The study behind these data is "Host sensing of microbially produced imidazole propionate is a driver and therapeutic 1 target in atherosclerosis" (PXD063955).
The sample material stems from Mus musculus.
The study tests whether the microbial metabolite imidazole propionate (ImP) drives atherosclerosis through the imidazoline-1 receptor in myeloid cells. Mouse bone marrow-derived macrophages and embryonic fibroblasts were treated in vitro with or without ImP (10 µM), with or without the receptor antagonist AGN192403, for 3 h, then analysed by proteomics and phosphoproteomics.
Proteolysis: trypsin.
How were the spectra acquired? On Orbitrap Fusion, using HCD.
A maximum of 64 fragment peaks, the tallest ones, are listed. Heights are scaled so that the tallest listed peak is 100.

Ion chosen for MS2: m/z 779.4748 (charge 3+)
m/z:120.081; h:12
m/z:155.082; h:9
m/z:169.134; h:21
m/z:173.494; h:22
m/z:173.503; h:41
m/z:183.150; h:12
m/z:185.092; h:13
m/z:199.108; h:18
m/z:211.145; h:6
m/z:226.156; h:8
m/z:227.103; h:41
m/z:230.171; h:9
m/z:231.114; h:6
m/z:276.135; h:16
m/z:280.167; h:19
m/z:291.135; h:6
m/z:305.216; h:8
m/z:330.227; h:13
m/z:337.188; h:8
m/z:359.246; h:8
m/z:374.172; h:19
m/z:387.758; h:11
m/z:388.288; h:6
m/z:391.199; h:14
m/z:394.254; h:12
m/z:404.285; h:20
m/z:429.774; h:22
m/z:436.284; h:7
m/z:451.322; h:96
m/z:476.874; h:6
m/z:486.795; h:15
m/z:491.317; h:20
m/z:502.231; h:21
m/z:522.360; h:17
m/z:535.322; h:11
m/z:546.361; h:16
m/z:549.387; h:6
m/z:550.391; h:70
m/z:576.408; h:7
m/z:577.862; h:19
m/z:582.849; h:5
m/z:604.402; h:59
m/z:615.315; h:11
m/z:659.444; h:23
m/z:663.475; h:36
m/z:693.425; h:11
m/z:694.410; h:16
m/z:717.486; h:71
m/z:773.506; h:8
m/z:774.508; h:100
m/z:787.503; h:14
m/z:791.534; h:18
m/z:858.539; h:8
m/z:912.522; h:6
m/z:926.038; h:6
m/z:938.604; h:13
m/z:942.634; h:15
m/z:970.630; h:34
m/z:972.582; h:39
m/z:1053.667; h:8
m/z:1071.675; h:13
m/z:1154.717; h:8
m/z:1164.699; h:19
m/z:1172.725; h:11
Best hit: [TMTpro]-VSLLGPVTTPEFQLVK[TMTpro] - confident
Modified residues: a TMTpro tag on the N-terminus and a TMTpro tag on K16
Chemical formula: C97[13C]14H184N20[15N]4O29
Monoisotopic mass: 2335.4012 Da
Precursor error: +0.6 ppm
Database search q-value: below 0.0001
Source protein: Rac GTPase-activating protein 1 (Racgap1, Q9WVM1)
Organism: Mus musculus
Order not shown by the fragments: P6-V7, P10-E11
Assignments:
120.081,immonium F
155.082,internal GP
199.108,internal TP
227.103,internal PE
276.135,internal FQ
305.216,intact tag
374.172,internal PEF
387.758,y4-NH3++
404.285,b1
451.322,y1
491.317,b2
502.231,internal PEFQ
550.391,y2
576.408,a3
582.849,y7++
604.402,b3
615.315,internal PEFQL
663.475,y3
717.486,b4
774.508,b5
791.534,y4
938.604,y5
942.634,a7
970.630,b7
1053.667,b8-H2O
1071.675,b8
1154.717,b9-H2O
1164.699,y7
1172.725,b9